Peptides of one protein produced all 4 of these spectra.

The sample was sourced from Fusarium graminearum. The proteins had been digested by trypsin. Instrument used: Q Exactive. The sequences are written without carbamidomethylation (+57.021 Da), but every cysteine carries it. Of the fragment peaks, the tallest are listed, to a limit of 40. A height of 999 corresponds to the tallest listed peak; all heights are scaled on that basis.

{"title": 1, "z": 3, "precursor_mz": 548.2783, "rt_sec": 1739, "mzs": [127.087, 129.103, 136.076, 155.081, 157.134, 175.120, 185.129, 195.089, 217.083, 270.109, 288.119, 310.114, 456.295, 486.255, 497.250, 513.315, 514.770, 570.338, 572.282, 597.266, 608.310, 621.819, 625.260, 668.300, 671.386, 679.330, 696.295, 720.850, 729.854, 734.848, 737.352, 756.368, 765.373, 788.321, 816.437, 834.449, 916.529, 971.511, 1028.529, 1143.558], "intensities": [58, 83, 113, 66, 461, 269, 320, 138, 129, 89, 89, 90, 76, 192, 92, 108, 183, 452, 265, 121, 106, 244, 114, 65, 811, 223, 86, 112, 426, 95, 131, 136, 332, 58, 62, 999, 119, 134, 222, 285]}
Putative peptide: IATDVDGHYTGGPAIR (confidence 99%)
Peaks accounted for: {"175.120": "y1", "456.295": "y4", "513.315": "y5", "570.338": "y6", "671.386": "y7", "834.449": "y8", "971.511": "y9", "486.255": "y9^2+", "1028.529": "y10", "514.770": "y10^2+", "1143.558": "y11", "572.282": "y11^2+", "621.819": "y12^2+", "679.330": "y13^2+", "729.854": "y14^2+", "765.373": "y15^2+", "185.129": "b2", "816.437": "y8-18", "720.850": "y14-18^2+", "756.368": "y15-18^2+", "157.134": "a2", "127.087": "GP-28 internal", "155.081": "GP internal", "195.089": "GH internal", "217.083": "TD internal", "270.109": "ATD-18 internal", "288.119": "ATD internal", "310.114": "DGH internal", "136.076": "imm Y"}

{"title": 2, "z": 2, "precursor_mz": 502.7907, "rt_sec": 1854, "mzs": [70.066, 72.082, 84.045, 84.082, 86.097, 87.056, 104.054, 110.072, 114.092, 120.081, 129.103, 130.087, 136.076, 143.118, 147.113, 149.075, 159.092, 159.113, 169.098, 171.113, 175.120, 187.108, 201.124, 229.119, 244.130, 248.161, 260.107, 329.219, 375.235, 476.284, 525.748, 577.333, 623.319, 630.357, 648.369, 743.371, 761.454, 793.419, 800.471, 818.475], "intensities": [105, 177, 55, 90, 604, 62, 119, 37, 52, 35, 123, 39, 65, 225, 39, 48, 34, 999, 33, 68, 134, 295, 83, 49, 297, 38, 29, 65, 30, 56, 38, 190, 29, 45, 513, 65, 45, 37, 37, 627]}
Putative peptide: SVGIATTSLR (confidence 99%)
Peaks accounted for: {"175.120": "y1", "375.235": "y3", "476.284": "y4", "577.333": "y5", "648.369": "y6", "761.454": "y7", "818.475": "y8", "187.108": "b2", "244.130": "b3", "800.471": "y8-18", "169.098": "b2-18", "159.113": "a2", "143.118": "GI-28 internal", "171.113": "GI internal", "201.124": "SL internal", "72.082": "imm V", "86.097": "imm L/I"}

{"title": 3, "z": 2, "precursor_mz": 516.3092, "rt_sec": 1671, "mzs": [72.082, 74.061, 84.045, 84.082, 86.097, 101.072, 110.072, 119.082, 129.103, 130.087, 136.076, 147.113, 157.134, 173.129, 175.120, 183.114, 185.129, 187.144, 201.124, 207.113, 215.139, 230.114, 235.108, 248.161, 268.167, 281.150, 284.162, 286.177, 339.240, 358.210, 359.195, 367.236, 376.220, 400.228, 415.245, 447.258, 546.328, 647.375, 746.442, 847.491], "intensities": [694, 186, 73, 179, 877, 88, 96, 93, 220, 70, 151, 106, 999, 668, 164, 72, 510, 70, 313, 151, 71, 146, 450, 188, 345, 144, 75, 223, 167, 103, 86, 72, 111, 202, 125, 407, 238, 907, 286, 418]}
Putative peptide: ALTVTVAQTK (confidence 99%)
Peaks accounted for: {"147.113": "y1", "248.161": "y2", "376.220": "y3", "447.258": "y4", "546.328": "y5", "647.375": "y6", "746.442": "y7", "847.491": "y8", "185.129": "b2", "286.177": "b3", "129.103": "y1-18", "130.087": "y1-17", "358.210": "y3-18", "359.195": "y3-17", "415.245": "y8-18^2+", "268.167": "b3-18", "367.236": "b4-18", "157.134": "a2", "173.129": "TV-28 internal", "183.114": "TV-18 internal", "187.144": "LT-28 internal", "201.124": "TV internal", "215.139": "LT internal", "230.114": "QT internal", "72.082": "imm V", "74.061": "imm T", "84.045": "imm Q-17", "84.082": "imm K-17", "86.097": "imm L/I", "101.072": "imm Q"}

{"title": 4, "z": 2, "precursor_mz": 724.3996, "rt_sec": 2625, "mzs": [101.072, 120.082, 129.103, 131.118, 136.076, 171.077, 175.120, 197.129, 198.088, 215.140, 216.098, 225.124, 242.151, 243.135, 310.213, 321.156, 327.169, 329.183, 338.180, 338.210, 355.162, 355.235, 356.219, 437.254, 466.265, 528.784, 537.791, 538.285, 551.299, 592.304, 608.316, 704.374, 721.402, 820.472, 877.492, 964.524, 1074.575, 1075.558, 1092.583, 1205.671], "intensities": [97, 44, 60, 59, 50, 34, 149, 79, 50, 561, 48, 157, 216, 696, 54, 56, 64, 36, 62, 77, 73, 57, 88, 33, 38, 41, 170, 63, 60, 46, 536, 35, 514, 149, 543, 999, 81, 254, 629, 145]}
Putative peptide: ELIQSGVIGNVYR (confidence 99%)
Peaks accounted for: {"175.120": "y1", "338.180": "y2", "437.254": "y3", "551.299": "y4", "608.316": "y5", "721.402": "y6", "820.472": "y7", "877.492": "y8", "964.524": "y9", "1092.583": "y10", "1205.671": "y11", "243.135": "b2", "356.219": "b3", "321.156": "y2-17", "704.374": "y6-17", "1074.575": "y10-18", "1075.558": "y10-17", "537.791": "y10-18^2+", "538.285": "y10-17^2+", "225.124": "b2-18", "338.210": "b3-18", "466.265": "b4-18", "215.140": "a2", "198.088": "QS-18 internal", "216.098": "QS internal", "242.151": "IQ internal", "329.183": "IQS internal", "355.235": "LIQ internal", "101.072": "imm Q", "136.076": "imm Y"}

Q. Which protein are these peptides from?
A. D-xylose 1-dehydrogenase (NADP(+), D-xylono-1,5-lactone-forming) (FUG_LOCUS431679, A0A2H3G438, Gibberella zeae).

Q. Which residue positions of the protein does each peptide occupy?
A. ALTVTVAQTK (111-120), ELIQSGVIGNVYR (150-162), SVGIATTSLR (251-260), IATDVDGHYTGGPAIR (261-276).

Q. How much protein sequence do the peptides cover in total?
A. Sequence coverage: 49/391 residues, 13%.